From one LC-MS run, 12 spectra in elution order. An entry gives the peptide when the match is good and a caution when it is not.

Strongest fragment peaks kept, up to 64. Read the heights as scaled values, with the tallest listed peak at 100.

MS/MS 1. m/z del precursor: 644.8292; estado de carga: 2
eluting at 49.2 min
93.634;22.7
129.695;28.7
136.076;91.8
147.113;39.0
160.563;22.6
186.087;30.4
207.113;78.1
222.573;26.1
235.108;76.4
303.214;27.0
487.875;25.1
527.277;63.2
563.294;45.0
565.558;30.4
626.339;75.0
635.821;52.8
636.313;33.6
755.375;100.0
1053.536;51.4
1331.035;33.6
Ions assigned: y6 (755.375) | imm(Y) (136.076) | a2 (207.113) | b2 (235.108) | y5 (626.339) | y9 2+ (527.277) | parent-NH3 2+ (635.821) | y9 (1053.536) | y1 (147.113) | internal-AN (186.087) | y2 (303.214)
Peptide candidates:
1. YAANIEGHERK as its M+1 isotope (confidence 99%)
Modifications: none; Explained intensity: 72%

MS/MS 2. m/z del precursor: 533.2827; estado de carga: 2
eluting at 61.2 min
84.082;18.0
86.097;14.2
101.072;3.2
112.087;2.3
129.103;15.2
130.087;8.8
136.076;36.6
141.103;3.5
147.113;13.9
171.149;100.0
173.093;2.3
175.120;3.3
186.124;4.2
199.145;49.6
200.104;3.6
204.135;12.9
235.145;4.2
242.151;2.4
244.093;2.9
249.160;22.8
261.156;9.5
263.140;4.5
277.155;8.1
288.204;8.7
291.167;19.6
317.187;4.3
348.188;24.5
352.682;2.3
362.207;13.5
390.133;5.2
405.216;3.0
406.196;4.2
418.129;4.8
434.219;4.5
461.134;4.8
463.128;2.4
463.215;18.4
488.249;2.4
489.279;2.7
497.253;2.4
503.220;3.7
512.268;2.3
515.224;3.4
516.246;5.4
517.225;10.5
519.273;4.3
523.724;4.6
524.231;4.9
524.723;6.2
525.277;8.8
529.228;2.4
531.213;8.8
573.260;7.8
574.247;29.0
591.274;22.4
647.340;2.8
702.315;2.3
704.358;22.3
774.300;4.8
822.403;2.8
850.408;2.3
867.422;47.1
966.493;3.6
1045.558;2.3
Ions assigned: a2 (171.149) | b2 (199.145) | y7 (867.422) | imm(Y) (136.076) | y5-NH3 (574.247) | internal-YI-CO (249.160) | y5 (591.274) | y6 (704.358) | y3 (291.167) | y4 (463.215) | imm(K-NH3) (84.082) | y1-H2O (129.103) | imm(L/I) (86.097) | y1 (147.113) | b3 (362.207) | y2 (204.135) | y1-NH3 (130.087) | internal-YI (277.155) | y5-H2O (573.260) | internal-VY (263.140) | y7 2+ (434.219) | internal-VY-CO (235.145) | y2-H2O (186.124) | y8 (966.493) | imm(Q) (101.072) | internal-YIQ (405.216) | internal-IQ (242.151) | y6 2+ (352.682)
Peptide candidates:
1. VVYIQD[Carbamidomethyl]SGK (confidence 70%)

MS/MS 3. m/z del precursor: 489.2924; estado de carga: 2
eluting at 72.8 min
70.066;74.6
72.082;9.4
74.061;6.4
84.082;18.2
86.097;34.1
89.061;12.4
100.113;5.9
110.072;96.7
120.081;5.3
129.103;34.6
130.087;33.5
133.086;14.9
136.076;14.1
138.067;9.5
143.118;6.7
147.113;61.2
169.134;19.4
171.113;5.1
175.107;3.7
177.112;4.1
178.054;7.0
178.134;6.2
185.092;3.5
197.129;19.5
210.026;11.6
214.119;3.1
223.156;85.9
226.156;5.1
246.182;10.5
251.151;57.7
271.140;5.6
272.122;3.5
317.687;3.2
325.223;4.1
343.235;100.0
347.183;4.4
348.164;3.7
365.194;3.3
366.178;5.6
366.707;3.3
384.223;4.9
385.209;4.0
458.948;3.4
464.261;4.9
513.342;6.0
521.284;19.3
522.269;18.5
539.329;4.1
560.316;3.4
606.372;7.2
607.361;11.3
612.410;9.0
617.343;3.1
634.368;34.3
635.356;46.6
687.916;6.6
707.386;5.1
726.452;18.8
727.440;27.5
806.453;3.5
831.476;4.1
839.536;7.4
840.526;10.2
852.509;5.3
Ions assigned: y3 (343.235) | imm(H) (110.072) | a2 (223.156) | imm(P) (70.066) | y1 (147.113) | b2 (251.151) | b6 (635.356) | y1-H2O (129.103) | imm(L/I) (86.097) | y1-NH3 (130.087) | y7 (727.440) | internal-PV (197.129) | internal-PV-CO (169.134) | b5 (522.269) | imm(K-NH3) (84.082) | a6 (607.361) | y2 (246.182) | y8 (840.526) | imm(V) (72.082) | y6 (612.410) | internal-GI-CO (143.118) | y5 (513.342) | b3 (366.178) | internal-GI (171.113) | y3-H2O (325.223) | b8 (831.476) | internal-IN[Deamidated]VG (385.209) | b3-H2O (348.164) | b7 2+ (366.707) | b6-H2O (617.343)
Peptide candidates:
1. HIN[Deamidated]VGIPVK (confidence 98%)
Modifications: deamidation on N3; Precursor mass error: -0.3 ppm; Explained intensity: 76%

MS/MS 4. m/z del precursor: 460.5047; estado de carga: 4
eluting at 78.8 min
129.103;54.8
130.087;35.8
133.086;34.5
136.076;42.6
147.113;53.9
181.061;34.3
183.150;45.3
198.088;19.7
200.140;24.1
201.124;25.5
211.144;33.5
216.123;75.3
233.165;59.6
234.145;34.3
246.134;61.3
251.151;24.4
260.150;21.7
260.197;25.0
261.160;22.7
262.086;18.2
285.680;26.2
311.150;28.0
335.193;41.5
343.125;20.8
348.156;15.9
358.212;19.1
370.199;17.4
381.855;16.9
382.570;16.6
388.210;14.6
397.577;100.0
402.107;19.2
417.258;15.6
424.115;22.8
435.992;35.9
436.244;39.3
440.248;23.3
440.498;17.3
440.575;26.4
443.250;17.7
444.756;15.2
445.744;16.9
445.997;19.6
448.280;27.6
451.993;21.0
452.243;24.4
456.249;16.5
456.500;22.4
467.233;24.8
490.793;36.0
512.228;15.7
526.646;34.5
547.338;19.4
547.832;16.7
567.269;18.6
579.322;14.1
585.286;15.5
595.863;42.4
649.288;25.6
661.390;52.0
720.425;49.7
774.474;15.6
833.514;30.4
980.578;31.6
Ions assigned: y10 3+ (397.577) | y1-H2O (129.103) | y1 (147.113) | y6 (720.425) | y10 2+ (595.863) | y3 (335.193) | y8 2+ (490.793) | y1-NH3 (130.087) | y13 3+ (526.646) | y2 (234.145) | y8 (980.578) | y7 (833.514) | y4 (448.280) | b5 (649.288) | parent-NH3 4+ isotope (456.500) | b2-CH4SO (198.088) | y9 2+ (547.338) | internal-PLF (358.212) | b2 (262.086) | parent-NH3 4+ (456.249) | b4 (512.228) | y7 2+ (417.258) | b5-CH4SO (585.286) | internal-HLH (388.210)
Peptide candidates:
1. NM[Oxidation]HLHPLFLSK[Carbamidomethyl]ITSK (confidence 70%)

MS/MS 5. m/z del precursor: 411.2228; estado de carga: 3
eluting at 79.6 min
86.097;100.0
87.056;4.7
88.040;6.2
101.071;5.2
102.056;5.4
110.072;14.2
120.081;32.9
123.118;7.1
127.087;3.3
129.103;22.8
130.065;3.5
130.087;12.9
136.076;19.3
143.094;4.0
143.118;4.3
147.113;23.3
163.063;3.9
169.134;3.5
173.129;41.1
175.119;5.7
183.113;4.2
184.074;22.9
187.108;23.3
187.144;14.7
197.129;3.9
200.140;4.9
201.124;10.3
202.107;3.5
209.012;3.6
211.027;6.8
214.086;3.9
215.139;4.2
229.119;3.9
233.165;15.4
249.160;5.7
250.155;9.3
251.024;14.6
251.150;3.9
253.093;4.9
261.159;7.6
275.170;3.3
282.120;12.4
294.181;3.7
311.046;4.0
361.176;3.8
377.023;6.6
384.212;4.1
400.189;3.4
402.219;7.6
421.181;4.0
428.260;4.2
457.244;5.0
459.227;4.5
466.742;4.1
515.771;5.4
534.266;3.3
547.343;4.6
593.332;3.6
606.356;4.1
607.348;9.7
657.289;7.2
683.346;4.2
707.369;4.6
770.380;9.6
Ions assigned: imm(L/I) (86.097) | a2 (173.129) | imm(F) (120.081) | y1 (147.113) | y2-NH3 (187.108) | y1-H2O (129.103) | internal-LF-CO (233.165) | imm(H) (110.072) | y1-NH3 (130.087) | internal-HSG (282.120) | b2 (201.124) | y7 (770.380) | internal-LF (261.159) | y6 (657.289) | imm(D) (88.040) | y9 2+ (515.771) | imm(N) (87.056) | y8 2+ (459.227) | b2-H2O (183.113) | internal-ID (229.119) | b10-NH3 2+ (534.266)
Peptide candidates:
1. SILFIDNHSGK as its M+1 isotope (confidence 99%)
Modifications: none; Explained intensity: 59%

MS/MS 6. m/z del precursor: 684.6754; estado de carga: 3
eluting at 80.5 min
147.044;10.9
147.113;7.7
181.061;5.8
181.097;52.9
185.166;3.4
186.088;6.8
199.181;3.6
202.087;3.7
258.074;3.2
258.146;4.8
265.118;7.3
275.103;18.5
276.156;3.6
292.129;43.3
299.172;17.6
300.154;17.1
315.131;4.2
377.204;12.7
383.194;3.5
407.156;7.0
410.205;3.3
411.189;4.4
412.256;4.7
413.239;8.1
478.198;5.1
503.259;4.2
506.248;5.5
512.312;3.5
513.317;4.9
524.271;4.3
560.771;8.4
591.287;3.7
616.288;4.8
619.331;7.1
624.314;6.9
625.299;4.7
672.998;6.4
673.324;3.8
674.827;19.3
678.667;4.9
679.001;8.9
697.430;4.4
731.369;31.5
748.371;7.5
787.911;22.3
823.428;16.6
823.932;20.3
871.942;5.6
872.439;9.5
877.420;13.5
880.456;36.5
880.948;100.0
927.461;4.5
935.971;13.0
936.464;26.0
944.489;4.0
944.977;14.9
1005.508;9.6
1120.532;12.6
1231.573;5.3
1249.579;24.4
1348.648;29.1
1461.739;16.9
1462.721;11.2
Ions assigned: y15 2+ (880.948) | b2 (292.129) | y12 2+ (731.369) | y11 (1348.648) | y16-NH3 2+ (936.464) | y10 (1249.579) | y13 2+ (787.911) | y14 2+ isotope (823.932) | y11 2+ (674.827) | b2-NH3 (275.103) | internal-N[Deamidated]AI (300.154) | y12 (1461.739) | y14 2+ (823.428) | y16 2+ (944.977) | y7 (877.420) | y16-H2O 2+ (935.971) | y3 (377.204) | y9 (1120.532) | y8 (1005.508) | y15-NH3 2+ (872.439) | parent-NH3 3+ (679.001) | y9 2+ (560.771) | internal-N[Deamidated]AII (413.239) | y1 (147.113) | y6 (748.371) | y5 (619.331) | b3 (407.156) | y15-H2O 2+ (871.942) | y4 (506.248) | y10-H2O (1231.573) | b4 (478.198) | parent-H2O 3+ (678.667) | y2-H2O (258.146) | y10-H2O 2+ (616.288) | y10 2+ (625.299) | internal-QN[Deamidated]A (315.131) | y8 2+ (503.259) | b5 (591.287) | y2 (276.156)
Peptide candidates:
1. YQN[Deamidated]AIIVEDKEELETEK (confidence 99%)
Modifications: deamidation on N3; Precursor mass error: +4.7 ppm; Explained intensity: 72%

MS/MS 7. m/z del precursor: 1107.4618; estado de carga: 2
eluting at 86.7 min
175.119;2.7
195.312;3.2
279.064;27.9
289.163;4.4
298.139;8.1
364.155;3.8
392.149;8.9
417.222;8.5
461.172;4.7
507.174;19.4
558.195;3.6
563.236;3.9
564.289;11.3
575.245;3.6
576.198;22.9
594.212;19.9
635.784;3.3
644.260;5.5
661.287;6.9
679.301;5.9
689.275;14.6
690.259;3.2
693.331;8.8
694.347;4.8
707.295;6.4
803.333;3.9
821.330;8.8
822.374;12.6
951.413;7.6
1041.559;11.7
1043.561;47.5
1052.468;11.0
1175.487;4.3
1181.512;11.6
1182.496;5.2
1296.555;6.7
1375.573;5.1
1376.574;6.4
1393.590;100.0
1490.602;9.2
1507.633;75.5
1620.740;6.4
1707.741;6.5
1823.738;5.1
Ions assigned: y11 (1393.590) | y12 (1507.633) | b2 (279.064) | b5-H2O (576.198) | b5 (594.212) | b4 (507.174) | b6-H2O (689.275) | y6 (822.374) | y9 (1181.512) | y4 (564.289) | y8 (1052.468) | y12-NH3 (1490.602) | b3 (392.149) | b7 (821.330) | y5 (693.331) | y3 (417.222) | y7 (951.413) | y10 (1296.555) | y14 (1707.741) | y11-NH3 (1376.574) | b6 (707.295) | y13 (1620.740) | a6 (679.301) | y11-H2O (1375.573) | y2 (289.163) | b7-H2O (803.333) | a3 (364.155) | y1 (175.119)
Peptide candidates:
1. M[Dioxidation]DLDSINPDETEEEFQNR (confidence 90%)
Modifications: dioxidation on M1; Precursor mass error: +1.1 ppm; Explained intensity: 78%

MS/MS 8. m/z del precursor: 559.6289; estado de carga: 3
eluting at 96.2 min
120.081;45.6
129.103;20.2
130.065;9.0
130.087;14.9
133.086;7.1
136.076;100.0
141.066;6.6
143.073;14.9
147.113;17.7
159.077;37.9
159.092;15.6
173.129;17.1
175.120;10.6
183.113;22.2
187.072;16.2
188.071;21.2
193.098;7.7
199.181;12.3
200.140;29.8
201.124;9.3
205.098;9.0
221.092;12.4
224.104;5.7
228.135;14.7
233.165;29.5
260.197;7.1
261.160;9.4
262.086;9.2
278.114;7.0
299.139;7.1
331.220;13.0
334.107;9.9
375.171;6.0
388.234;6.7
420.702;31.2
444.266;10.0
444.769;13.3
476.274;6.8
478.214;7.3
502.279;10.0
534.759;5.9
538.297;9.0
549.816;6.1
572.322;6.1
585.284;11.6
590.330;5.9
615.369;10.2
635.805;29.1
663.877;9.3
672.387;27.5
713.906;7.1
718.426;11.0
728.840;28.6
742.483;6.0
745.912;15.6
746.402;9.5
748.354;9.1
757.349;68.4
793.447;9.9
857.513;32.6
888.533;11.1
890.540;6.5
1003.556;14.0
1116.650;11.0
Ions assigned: a2 (159.077) | y11 2+ (672.387) | y1-H2O (129.103) | y1 (147.113) | b2 (187.072) | imm(W) (159.092) | y12 2+ (745.912) | y1-NH3 (130.087) | y8 (1003.556) | y7 2+ (444.769) | y7 (888.533) | y9 (1116.650) | y5 (718.426) | y10 2+ (615.369) | y8 2+ (502.279) | b3 (334.107) | y11-NH3 2+ (663.877) | parent-CH4SO 3+ (538.297) | y2 (260.197) | y12-CH4SO 2+ (713.906) | y9-H2O 2+ (549.816) | y4-H2O (572.322) | internal-M[Oxidation]NL (375.171) | y4 (590.330)
Peptide candidates:
1. DAM[Oxidation]NLLDGIKQW[Oxidation]LK (confidence 75%)

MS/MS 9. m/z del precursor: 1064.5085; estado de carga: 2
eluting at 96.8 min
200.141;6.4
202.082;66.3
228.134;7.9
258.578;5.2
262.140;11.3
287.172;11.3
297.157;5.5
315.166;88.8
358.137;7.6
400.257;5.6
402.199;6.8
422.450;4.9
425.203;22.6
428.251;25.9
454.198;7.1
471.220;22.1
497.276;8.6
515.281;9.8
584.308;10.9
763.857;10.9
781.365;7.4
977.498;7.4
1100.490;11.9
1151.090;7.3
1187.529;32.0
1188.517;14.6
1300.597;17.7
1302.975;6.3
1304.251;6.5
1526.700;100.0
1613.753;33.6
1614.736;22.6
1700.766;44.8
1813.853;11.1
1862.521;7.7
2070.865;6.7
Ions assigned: y12 (1526.700) | b3 (315.166) | b2 (202.082) | y14 (1700.766) | y9 (1187.529) | b4 (428.251) | y3 (425.203) | y10 (1300.597) | y8 (1100.490) | a3 (287.172) | y2 (262.140) | y15 (1813.853) | y12 2+ (763.857) | b6-H2O (584.308) | b5 (515.281) | b5-H2O (497.276) | internal-NI (228.134) | internal-NI-CO (200.141) | a4 (400.257) | b3-H2O (297.157)
Peptide candidates:
1. SNILSSPEISTW[Dioxidation]NEIYDK (confidence 85%)
Modifications: dioxidation on W12; Precursor mass error: +0.8 ppm; Explained intensity: 75%

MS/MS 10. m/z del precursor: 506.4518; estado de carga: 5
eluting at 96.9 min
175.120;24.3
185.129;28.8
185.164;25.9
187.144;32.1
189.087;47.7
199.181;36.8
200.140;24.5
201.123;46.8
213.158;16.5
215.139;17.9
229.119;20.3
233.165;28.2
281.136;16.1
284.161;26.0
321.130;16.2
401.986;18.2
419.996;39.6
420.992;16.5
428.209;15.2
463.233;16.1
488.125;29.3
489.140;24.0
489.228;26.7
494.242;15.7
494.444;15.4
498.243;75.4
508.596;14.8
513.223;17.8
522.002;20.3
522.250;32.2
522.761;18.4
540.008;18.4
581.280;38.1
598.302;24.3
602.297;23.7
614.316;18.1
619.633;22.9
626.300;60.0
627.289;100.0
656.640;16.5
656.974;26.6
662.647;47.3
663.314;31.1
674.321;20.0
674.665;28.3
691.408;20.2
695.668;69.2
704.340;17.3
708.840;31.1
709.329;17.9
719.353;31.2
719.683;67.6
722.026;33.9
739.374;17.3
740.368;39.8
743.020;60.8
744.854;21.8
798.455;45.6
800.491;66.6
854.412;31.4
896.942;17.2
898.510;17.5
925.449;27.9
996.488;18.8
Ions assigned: none made
Peptide candidates: unidentified

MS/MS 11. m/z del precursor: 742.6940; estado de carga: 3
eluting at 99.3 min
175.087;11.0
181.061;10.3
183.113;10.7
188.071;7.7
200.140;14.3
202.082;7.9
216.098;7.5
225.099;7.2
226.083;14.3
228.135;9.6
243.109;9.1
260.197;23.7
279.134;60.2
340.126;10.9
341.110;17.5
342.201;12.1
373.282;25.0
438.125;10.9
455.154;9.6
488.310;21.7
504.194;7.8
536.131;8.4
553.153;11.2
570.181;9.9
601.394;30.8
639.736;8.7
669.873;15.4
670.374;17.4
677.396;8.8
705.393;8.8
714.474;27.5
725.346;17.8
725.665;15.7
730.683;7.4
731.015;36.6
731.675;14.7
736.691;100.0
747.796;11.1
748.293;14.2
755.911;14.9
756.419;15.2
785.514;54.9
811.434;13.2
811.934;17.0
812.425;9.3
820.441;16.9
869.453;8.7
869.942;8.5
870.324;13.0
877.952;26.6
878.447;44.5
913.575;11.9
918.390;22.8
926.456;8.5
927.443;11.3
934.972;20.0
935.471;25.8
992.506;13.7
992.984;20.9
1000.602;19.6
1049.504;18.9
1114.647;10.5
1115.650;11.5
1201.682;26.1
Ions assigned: parent-H2O 3+ (736.691) | y7 (785.514) | y16 2+ isotope (878.447) | y5 (601.394) | y6 (714.474) | y16 2+ (877.952) | y11 (1201.682) | y17 2+ isotope (935.471) | y3 (373.282) | y2 (260.197) | b17-H2O 2+ (918.390) | y4 (488.310) | y17 2+ (934.972) | y9 (1000.602) | y19 2+ (1049.504) | b3-NH3 (341.110) | y12 2+ isotope (670.374) | y15-H2O 2+ isotope (811.934) | y15 2+ (820.441) | y12 2+ (669.873) | y14 2+ isotope (756.419) | y14 2+ (755.911) | b2-NH3 (226.083) | b14-NH3 2+ (748.293) | y15-H2O 2+ (811.434) | b8-H2O (870.324) | internal-LLD (342.201) | y8 (913.575) | y10 isotope (1115.650) | b14-H2O 2+ (747.796) | b3-H2O (340.126) | y10 (1114.647) | b5-NH3 (570.181) | b4-NH3 (455.154) | b2 (243.109) | y13 2+ (705.393) | y17-NH3 2+ (926.456) | internal-SN (202.082) | b9-H2O 2+ (504.194) | internal-SQ (216.098) | b2-H2O (225.099)
Peptide candidates:
1. QNN[Deamidated]NDETAHSNSQALLDLLK (confidence 90%)
2. QNNN[Deamidated]DETAHSNSQALLDLLK (confidence 10%)
The peaks do not settle the modification site.
Modifications: deamidation on N3; Precursor mass error: +1.9 ppm; Explained intensity: 70%

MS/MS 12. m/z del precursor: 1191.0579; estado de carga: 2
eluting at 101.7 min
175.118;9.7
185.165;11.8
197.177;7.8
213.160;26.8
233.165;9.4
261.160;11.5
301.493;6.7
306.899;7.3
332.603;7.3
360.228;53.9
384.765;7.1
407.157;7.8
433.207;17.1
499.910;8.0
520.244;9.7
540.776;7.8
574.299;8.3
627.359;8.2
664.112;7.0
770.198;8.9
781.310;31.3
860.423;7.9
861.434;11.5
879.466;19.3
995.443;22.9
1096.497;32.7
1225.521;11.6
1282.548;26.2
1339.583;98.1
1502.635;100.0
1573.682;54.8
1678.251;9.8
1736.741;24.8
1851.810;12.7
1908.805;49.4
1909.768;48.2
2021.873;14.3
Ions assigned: y14 (1502.635) | y13 (1339.583) | y15 (1573.682) | b3 (360.228) | y18 (1908.805) | y10 (1096.497) | y7 (781.310) | b2 (213.160) | y12 (1282.548) | y16 (1736.741) | y9 (995.443) | b8 (879.466) | internal-FLGD (433.207) | y19 (2021.873) | a2 (185.165) | y11 (1225.521) | internal-IF (261.160) | b8-H2O (861.434) | y1 (175.118) | internal-IF-CO (233.165) | b6-H2O (627.359) | internal-GDYA (407.157)
Peptide candidates:
1. VIFLGDYAYGGETTID[Dehydrated]GYSSDR (confidence 30%)
2. VIFLGDYAYGGETTIDGYSSD[Dehydrated]R (confidence 30%)
3. VIFLGDYAYGGETTIDGYS[Dehydrated]SDR (confidence 15%)
4. VIFLGDYAYGGETTIDGYSS[Dehydrated]DR (confidence 15%)
The peaks do not settle the modification site.

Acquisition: Biological source: Saccharomyces cerevisiae. The study asks how nucleocytoplasmic shuttling of the yeast mRNA decay factor Xrn1, imported by the karyopherin Kap120 through two nuclear localization sequences, controls mRNA synthesis and decay. Proteomics runs profile the interactome of FLAG-tagged Xrn1 purified from yeast. Experimental condition: treatment: anti-FLAG pull-down (bait Xrn1-FLAG); extract: SDS-PAGE in-gel tryptic digest. The proteins underwent trypsin digestion. Instrument = Q Exactive; fragmentation = HCD.